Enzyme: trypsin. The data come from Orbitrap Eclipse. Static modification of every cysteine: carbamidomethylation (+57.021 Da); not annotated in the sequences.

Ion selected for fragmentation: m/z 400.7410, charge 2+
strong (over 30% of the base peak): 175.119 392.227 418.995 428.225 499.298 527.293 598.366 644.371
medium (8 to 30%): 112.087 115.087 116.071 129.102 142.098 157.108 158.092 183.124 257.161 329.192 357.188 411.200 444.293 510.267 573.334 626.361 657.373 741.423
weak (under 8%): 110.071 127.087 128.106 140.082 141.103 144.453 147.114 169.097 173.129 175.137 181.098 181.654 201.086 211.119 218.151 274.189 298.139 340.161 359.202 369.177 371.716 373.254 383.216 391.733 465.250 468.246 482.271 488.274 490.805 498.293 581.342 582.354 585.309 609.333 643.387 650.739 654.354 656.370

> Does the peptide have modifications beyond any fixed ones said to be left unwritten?
Negative.

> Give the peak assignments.
175.119 → y1 +R
274.189 → y2 +V
373.254 → y3 +V
444.293 → y4 +A
573.334 → y5 +E
644.371 → y6 +A
357.188 → b3 +RAE
428.225 → b4 +A
527.293 → b5 +V
626.361 → b6 +V
157.108 → y1-H2O
158.092 → y1-NH3
257.161 → y2-NH3
211.119 → b2-NH3
340.161 → b3-NH3
411.200 → b4-NH3
510.267 → b5-NH3
609.333 → b6-NH3
329.192 → a3
499.298 → a5
598.366 → a6
391.733 → prec-H2O^2+
392.227 → prec-NH3^2+
201.086 → int AE
112.087 → imm R-NH3

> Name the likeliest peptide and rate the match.
- RAEAVVR	confident

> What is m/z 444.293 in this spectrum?
The signal at m/z 444.293 is annotated y4: the last 4 residues (AVVR), charge 1+.